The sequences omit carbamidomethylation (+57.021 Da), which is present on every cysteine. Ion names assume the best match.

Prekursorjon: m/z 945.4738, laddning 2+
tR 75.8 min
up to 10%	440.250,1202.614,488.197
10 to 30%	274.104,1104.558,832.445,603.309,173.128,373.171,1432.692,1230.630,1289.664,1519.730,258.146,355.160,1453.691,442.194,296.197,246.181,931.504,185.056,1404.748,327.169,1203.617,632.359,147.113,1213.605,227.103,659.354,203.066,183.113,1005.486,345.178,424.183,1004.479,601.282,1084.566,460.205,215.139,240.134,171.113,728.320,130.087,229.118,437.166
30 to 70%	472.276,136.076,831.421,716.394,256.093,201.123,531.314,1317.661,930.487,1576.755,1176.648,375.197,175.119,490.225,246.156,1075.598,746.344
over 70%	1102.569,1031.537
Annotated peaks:
m/z 171.113: int(LG)
m/z 173.128: a2
m/z 175.119: y1
m/z 183.113: b2-H2O
m/z 185.056: int(SD-H2O)
m/z 201.123: b2
m/z 203.066: int(SD)
m/z 229.118: int(DL)
m/z 240.134: int(SLG-H2O)
m/z 246.156: y2
m/z 258.146: int(SLG)
m/z 296.197: b3-H2O
m/z 345.178: int(SLGS)
m/z 373.171: int(LGSD)
m/z 375.197: y3
m/z 440.250: b5-H2O
m/z 490.225: y4
m/z 603.309: y5
m/z 716.394: y6
m/z 831.421: y7
m/z 930.487: y8
m/z 1031.537: y9
m/z 1084.566: y10-H2O
m/z 1102.569: y10
m/z 1213.605: y11-NH3
m/z 1230.630: y11
m/z 1317.661: y12
m/z 1432.692: y13
m/z 1519.730: y14
m/z 1576.755: y15
Best candidate: ISLGSDSQATVDLLDEAR - 99%
Modified residues: none
Molecular formula: C78H132N22O32
Explained intensity: 55%
Backbone bonds with an ion: 16 of 17
Protein's organism: Myxococcus xanthus
Observed mass: 1888.933 Da

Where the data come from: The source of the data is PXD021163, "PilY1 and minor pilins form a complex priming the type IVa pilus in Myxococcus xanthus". Sample species: Myxococcus xanthus DK 1622. Protease for the digest: trypsin. Mass spectrometer: Q Exactive.